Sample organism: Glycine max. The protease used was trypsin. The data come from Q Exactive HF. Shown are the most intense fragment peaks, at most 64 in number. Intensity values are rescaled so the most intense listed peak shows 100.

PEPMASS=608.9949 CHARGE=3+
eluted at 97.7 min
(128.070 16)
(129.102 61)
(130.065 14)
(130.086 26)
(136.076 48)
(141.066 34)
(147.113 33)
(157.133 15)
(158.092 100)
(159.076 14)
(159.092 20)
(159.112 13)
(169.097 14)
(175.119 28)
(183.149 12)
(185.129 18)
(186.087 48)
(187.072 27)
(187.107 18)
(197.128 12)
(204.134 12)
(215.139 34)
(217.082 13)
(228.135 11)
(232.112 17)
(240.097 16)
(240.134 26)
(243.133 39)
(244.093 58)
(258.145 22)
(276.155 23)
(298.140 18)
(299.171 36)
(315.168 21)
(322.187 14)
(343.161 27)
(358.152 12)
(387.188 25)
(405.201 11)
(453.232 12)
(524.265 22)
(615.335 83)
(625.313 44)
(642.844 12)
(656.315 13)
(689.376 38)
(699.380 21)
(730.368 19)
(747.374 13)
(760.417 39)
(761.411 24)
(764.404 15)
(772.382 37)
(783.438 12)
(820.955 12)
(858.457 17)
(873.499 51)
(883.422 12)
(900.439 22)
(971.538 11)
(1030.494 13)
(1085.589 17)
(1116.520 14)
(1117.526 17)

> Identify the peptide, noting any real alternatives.
#1 NALELAQNLKDPIEEK, 0.99

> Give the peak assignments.
y(1)-H2O+ (129.10); y(1)-NH3+ (130.09); y(1)+ (147.11); a(2)+ (158.09); b(2)+ (186.09); y(2)-H2O+ (258.15); y(2)+ (276.16); b(3)+ (299.17); y(3)-H2O+ (387.19); y(3)+ (405.20); y(5)+ (615.34); y(11)++ (642.84); y(12)++ (699.38); y(6)+ (730.37); y(7)+ (858.46); y(8)+ (971.54); y(9)+ (1085.59)
Apparently also in the isolation window: VSEQFTAMFR [z=2] - y(1)+ (175.12); b(2)+ (187.11); y(2)+ (322.19); y(4)+ (524.27); y(5)+ (625.31); y(6)+ (772.38); y(7)+ (900.44); y(9)+ (1116.52)